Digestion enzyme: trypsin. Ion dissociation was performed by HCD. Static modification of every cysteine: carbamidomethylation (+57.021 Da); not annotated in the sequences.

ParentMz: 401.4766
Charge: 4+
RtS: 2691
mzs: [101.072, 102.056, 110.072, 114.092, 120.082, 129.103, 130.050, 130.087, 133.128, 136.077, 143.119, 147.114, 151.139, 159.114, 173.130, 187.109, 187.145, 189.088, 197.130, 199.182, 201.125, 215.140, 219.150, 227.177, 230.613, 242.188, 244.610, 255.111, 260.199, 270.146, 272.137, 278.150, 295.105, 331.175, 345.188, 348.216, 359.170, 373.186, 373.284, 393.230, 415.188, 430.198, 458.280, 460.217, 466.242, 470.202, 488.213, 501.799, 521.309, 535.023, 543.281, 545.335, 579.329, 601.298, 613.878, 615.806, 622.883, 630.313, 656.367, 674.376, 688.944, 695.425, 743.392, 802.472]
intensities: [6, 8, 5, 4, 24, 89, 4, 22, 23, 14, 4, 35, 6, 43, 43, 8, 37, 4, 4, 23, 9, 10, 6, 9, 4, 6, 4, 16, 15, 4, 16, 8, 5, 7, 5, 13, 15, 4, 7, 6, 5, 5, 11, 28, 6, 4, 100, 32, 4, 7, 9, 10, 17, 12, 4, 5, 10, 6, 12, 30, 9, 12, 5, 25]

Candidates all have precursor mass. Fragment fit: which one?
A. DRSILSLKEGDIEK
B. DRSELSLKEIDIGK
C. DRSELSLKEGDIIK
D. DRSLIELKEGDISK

C
Matches among the b and y ions: 4 for A, 12 for B, 15 for C and 3 for D.

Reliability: 99%
Peaks accounted for: 488.21 = b4, 129.10 = y1-H2O, 173.13 = int. LS-CO, 187.15 = y3++, 147.11 = y1, 501.80 = y9++, 674.38 = y6, 460.22 = a4, 802.47 = y7, 199.18 = int. II-CO, 130.09 = y1-NH3, 255.11 = b2-NH3, 272.14 = b2, 260.20 = y2, 359.17 = b3, 601.30 = b5, 656.37 = y6-H2O, 458.28 = y8++, 545.34 = y5, 227.18 = int. II, 201.13 = int. LS, 102.06 = imm(E), 373.28 = y3, 331.18 = a3, 393.23 = y7-NH3++, 242.19 = y2-H2O, 430.20 = int. KEGD, 415.19 = int. EGDI, 615.81 = b11++, 373.19 = int. RSE, 470.20 = b4-H2O, 244.61 = b4++